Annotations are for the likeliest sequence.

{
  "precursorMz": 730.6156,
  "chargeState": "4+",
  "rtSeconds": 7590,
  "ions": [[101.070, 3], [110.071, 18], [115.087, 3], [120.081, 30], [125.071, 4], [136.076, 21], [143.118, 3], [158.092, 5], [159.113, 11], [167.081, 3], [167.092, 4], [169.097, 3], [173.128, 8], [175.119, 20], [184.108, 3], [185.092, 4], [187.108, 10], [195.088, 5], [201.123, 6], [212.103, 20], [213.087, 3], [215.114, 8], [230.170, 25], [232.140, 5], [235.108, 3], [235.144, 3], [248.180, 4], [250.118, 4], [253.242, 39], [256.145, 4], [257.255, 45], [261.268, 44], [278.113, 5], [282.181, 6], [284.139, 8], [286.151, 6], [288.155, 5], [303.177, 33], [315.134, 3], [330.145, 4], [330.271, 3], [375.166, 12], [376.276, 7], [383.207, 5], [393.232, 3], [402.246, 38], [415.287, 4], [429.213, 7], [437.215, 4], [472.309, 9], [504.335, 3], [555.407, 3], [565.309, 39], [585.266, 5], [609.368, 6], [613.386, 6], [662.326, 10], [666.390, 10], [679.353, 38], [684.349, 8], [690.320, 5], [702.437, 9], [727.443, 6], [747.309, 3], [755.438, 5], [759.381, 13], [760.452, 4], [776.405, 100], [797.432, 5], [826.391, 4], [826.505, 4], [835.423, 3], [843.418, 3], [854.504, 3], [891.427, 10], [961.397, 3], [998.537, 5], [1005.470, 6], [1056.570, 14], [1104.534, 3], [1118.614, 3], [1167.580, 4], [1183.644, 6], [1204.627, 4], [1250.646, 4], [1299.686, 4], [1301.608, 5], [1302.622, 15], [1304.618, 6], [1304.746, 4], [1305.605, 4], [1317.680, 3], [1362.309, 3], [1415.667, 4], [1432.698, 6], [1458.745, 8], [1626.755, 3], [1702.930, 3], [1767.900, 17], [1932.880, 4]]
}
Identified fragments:
175.119  y1
232.140  y2
303.177  y3
402.246  y4
565.309  y5
679.353  y6
776.405  y7
891.427  y8
1005.470  y9
187.108  b2
826.391  b9
1183.644  b10
1767.900  b15
158.092  y1-NH3
215.114  y2-NH3
286.151  y3-NH3
662.326  y6-NH3
759.381  y7-NH3
437.215  y8-H2O^2+
169.097  b2-H2O
282.181  b3-H2O
159.113  a2
167.092  int GH-CO
173.128  int SL-CO
184.108  int PN-CO
185.092  int DP-CO
195.088  int GH
201.123  int SL
212.103  int PN
213.087  int DP
250.118  int NY-CO
256.145  int PW-CO
278.113  int NY
284.139  int PW
288.155  int SLS
375.166  int PNY
383.207  int PWV
415.287  int GK[TMT6plex]
472.309  int GGK[TMT6plex]
585.266  int PWVSD
609.368  int HGGK[TMT6plex]
110.071  imm(H)
120.081  imm(F)
136.076  imm(Y)
230.170  whole tag
Plausible peptides:
* VSLSMGHGGK[TMT6plex]PWVSDFNDPNYVAGR: 0.99
Modifications: a TMT 6/10/11-plex tag on K10; Calculated mass: 2918.4337 Da; Mass error: -0.1 ppm; Matched intensity: 62%; Backbone bonds with an ion: 13 of 24; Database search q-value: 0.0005; From protein: Cytosolic nonspecific dipeptidase (MGAL_10B057153, A0A8B6GU63); Taxon: Mytilus galloprovincialis

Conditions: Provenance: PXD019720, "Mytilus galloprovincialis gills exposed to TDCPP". The sample was prepared from Mytilus galloprovincialis. Experimental condition: run type: fraction series; material: gills; mixed conditions: control, solvent control (acetone) and TDCPP 10 µg/L at 7 and 28 days; extract: high pH reversed-phase peptide fraction; fraction: fraction 7. Peptides were produced with trypsin as the protease. What were the spectra measured on? LTQ Orbitrap Elite.